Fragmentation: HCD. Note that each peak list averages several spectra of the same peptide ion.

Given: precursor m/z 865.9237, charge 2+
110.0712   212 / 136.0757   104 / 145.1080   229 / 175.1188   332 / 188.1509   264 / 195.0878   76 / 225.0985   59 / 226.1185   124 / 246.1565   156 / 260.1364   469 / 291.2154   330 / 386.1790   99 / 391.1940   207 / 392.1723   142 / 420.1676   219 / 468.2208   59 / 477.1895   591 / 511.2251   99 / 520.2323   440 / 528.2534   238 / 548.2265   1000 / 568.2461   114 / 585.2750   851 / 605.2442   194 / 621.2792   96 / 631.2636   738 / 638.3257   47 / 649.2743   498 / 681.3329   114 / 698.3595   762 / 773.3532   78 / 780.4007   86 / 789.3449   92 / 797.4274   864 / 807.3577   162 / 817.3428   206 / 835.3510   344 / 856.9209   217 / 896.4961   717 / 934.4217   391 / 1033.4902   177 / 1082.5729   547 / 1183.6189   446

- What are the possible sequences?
  1. [iTRAQ4plex]-DC[Carbamidomethyl]GATWVVLGHSER: 0.99

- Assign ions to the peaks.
  y1 = 175.1188 | y3 = 391.1940 | y4 = 528.2534 | y5 = 585.2750 | y6 = 698.3595 | y7 = 797.4274 | y8 = 896.4961 | y9 = 1082.5729 | y10 = 1183.6189 | b1 = 260.1364 | b2 = 420.1676 | b3 = 477.1895 | b4 = 548.2265 | b5 = 649.2743 | b6 = 835.3510 | b7 = 934.4217 | b8 = 1033.4902 | y4-NH3 = 511.2251 | y5-NH3 = 568.2461 | y6-NH3 = 681.3329 | y7-NH3 = 780.4007 | b5-H2O = 631.2636 | b6-H2O = 817.3428 | a2 = 392.1723 | a4 = 520.2323 | a5 = 621.2792 | a6 = 807.3577 | prec-H2O 2+ = 856.9209 | int GH = 195.0878 | int HS = 225.0985 | imm(H) = 110.0712 | cleaved tag = 145.1080

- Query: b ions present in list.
  b1, b2, b3, b4, b5, b6, b7 and b8.

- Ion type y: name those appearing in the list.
  y1, y3, y4, y5, y6, y7, y8, y9 and y10.